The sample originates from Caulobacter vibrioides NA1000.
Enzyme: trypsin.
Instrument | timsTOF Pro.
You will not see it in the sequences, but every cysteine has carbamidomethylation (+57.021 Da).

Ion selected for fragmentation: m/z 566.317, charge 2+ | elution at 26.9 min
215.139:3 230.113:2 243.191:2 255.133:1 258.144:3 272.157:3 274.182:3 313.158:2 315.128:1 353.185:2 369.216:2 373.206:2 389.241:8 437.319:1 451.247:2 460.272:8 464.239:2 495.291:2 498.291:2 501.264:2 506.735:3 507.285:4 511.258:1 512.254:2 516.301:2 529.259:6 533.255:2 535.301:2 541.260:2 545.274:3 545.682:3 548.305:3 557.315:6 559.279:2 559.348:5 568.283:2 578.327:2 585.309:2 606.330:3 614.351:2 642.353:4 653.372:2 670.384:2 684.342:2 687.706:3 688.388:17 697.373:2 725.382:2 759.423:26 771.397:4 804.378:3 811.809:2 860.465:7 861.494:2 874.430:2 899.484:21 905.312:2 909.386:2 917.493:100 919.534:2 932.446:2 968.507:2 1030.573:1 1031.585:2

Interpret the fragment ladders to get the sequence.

With m/z 566.317 and charge 2+, the precursor has a neutral mass of 1130.619 Da.

In the y series, reading runs from the C-terminus and begins at water plus a proton (19.018):
y? 389.241: +370.223 = an unresolved gap
y? 460.272: +71.031 = A
y? 559.348: +99.076 = V
y? 688.388: +129.040 = E
y? 759.423: +71.035 = A
y? 860.465: +101.042 = T
y? 917.493: +57.028 = G
y? 1030.573: +113.080 = L/I
MH+ exceeds the last y ion by 101.05, corresponding to T

b ladder, read from the N-terminal end, beginning with a proton (1.007):
b2 215.139: +214.132 = a gap that could be L/I + T
b3 272.157: +57.018 = G
b4 373.206: +101.049 = T

That gives TLGTAEVA{370.223}; these steps do not settle the rest. L = Leu or Ile.

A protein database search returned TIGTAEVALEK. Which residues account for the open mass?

- LEK: calculated 370.222, observed 370.223
Total: 1130.618 Da calculated, 1130.619 Da from the precursor.

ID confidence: secure
Fragment matches: 389.24 (y3+) | 460.27 (y4+) | 559.35 (y5+) | 688.39 (y6+) | 759.42 (y7+) | 860.47 (y8+) | 917.49 (y9+) | 1030.57 (y10+) | 215.14 (b2+) | 272.16 (b3+) | 373.21 (b4+) | 258.14 (y2-H2O+) | 670.38 (y6-H2O+) | 899.48 (y9-H2O+) | 507.29 (y10-NH3++) | 725.38 (b8-H2O+) | 557.32 (prec-H2O++) | 230.11 (internal-GTA) | 1031.59 (y10+ 13C)